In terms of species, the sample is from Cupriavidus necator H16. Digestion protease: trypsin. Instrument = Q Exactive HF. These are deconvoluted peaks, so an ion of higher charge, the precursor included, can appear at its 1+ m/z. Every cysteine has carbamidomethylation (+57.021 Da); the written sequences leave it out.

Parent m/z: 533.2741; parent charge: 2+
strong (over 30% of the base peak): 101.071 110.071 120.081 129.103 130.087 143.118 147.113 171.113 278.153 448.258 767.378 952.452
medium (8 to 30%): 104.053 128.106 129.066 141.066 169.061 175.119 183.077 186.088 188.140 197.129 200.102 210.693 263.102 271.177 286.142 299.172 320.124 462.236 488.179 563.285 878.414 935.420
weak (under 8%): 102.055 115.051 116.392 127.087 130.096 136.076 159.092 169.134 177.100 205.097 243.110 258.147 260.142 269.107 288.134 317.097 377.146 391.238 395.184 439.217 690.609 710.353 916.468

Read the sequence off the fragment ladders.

The precursor at m/z 533.2741 with charge 2+ has a neutral mass of 1064.534 Da.

Take water plus a proton (19.018) as the start and read the y series from the C-terminus:
y1 147.113: +128.095 = K
y2 278.153: +131.040 = M
y3 391.238: +113.085 = L/I
y4 448.258: +57.020 = G
y5 563.285: +115.027 = D
y6 710.353: +147.068 = F
y7 767.378: +57.025 = G
y9 952.452: +185.074 = a gap, perhaps A + N, or G + Q
Interval from the last y ion to the full peptide (MH+): 113.09 = L/I

b series, N-terminal end first, starting from the mass of a proton (1.007):
b2 171.113: +170.106 = a gap, perhaps A + V, or G + L/I
b3 299.172: +128.059 = Q

Across the two ladders, b 171.113 to the complement of y 952.452: 57.02 = G

The matched peptide is IGQGFDGLMK, calculated mass 1064.532 Da. The ladders do not distinguish L from I.

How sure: very high, 99%
Ion assignments: y1 147.113; y2 278.153; y3 391.238; y4 448.258; y5 563.285; y6 710.353; y7 767.378; y9 952.452; b2 171.113; b3 299.172; y1-H2O 129.103; y1-NH3 130.087; y2-H2O 260.142; y8-NH3 878.414; y8-H2O 2+ 439.217; y9-NH3 935.420; a2 143.118; a3 271.177; int GF-CO 177.100; int GQ 186.088; int GF 205.097; int GQG 243.110; int FD 263.102; int DGL 286.142; int GFD 320.124; int GFDG 377.146; immonium Q 101.071; immonium M 104.053; immonium F 120.081